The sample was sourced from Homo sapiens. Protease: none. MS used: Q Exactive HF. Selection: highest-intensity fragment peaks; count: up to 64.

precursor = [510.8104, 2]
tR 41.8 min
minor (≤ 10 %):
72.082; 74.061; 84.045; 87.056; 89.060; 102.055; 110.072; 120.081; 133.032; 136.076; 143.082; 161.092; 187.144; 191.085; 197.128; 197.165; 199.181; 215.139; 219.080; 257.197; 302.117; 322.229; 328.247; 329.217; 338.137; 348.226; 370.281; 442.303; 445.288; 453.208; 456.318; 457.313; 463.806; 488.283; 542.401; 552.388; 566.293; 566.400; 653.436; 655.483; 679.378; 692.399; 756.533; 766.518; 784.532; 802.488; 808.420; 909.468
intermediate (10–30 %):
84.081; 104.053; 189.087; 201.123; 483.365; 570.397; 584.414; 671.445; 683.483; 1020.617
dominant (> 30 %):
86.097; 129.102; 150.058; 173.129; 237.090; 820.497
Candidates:
1. SIKKLITSM [0.99]
Mods: none; Share of listed intensity explained: 72%; Cleavages seen: 7 of 8; Organism: Homo sapiens; Neutral mass: 1019.606 Da; Order not shown by the fragments: S1-I2
Ion assignments:
74.061 T immonium
84.081 K-NH3 immonium
86.097 L/I immonium
104.053 M immonium
150.058 y1
161.092 int(TS-CO)
173.129 a2
187.144 int(IT-CO)
189.087 int(TS)
197.128 int(IT-H2O)
201.123 b2
215.139 int(IT)
219.080 y2-H2O
237.090 y2
257.197 int(KK)
329.217 b3
338.137 y3
370.281 int(IKK)
456.318 int(KLIT)
457.313 b4
483.365 int(IKKL)
542.401 a5
552.388 b5-H2O
570.397 b5
655.483 a6
683.483 b6
692.399 y6
756.533 a7
766.518 b7-H2O
784.532 b7
802.488 y7-H2O
820.497 y7
1020.617 prec